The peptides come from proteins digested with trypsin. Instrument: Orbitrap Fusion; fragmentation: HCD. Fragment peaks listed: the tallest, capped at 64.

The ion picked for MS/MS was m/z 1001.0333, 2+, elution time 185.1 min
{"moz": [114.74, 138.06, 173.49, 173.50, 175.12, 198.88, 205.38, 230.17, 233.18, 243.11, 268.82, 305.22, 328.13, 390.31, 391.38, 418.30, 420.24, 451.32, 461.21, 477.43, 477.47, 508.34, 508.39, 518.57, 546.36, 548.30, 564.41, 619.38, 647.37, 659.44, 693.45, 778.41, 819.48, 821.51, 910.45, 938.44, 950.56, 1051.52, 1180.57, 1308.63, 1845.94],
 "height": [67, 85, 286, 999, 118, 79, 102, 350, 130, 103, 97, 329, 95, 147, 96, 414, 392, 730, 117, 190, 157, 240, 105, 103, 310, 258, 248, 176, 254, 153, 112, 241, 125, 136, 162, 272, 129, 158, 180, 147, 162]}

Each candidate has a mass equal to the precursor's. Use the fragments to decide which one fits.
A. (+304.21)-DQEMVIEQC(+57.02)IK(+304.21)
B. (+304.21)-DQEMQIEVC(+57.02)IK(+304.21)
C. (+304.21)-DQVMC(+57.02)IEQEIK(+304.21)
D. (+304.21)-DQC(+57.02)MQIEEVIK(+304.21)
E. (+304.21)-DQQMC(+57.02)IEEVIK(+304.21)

C, sequence (+304.21)-DQVMC(+57.02)IEQEIK(+304.21).

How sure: very strong, 99%
Assignments: 305.22 whole tag | 420.24 b1 | 451.32 y1 | 548.30 b2 | 564.41 y2 | 619.38 a3 | 647.37 b3 | 693.45 y3 | 778.41 b4 | 821.51 y4 | 910.45 a5 | 938.44 b5 | 950.56 y5 | 1051.52 b6 | 1180.57 b7 | 1308.63 b8